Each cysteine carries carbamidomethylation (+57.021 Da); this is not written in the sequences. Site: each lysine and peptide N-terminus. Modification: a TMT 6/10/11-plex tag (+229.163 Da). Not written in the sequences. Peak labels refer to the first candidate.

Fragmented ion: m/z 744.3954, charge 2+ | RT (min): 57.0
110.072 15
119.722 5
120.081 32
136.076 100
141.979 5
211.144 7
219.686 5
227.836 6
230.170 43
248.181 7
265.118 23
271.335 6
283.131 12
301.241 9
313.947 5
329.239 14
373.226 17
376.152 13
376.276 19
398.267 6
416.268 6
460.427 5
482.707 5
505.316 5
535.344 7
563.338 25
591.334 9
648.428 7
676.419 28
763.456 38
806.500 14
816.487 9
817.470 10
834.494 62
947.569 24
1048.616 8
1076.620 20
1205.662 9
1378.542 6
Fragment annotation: imm(Y) at 136.076, b6 at 834.494, tag ion at 230.170, b5 at 763.456, imm(F) at 120.081, b4 at 676.419, b3 at 563.338, b7 at 947.569, y2-H2O at 265.118, b8 at 1076.620, b1 at 329.239, a6 at 806.500, y2 at 283.131, a1 at 301.241, b9 at 1205.662, b6-H2O at 816.487, a4 at 648.428, a3 at 535.344, b2 at 416.268
First choice: VSFLSALEEYT
How sure: 0.99
Chemical formula: C66[13C]4H107N12[15N]O22 | Monoisotopic mass: 1486.7758 Da | Matched intensity: 75% | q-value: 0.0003 | From protein: Apolipoprotein A-I (APOA1, P02647) | Location: 251-261 | Taxon: Homo sapiens | Observed mass: 1486.776 Da | Residues the ladder does not order: Y10-T11

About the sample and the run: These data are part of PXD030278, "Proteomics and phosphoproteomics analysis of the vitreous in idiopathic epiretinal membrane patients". Organism(s): Homo sapiens. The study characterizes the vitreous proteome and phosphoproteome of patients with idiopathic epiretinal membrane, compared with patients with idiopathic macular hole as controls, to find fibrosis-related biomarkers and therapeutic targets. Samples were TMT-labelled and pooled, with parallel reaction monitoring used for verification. Sample conditions: material: vitreous humor. The protease here was trypsin. The fragmentation method was HCD, and the measurements were made on Orbitrap Exploris 480.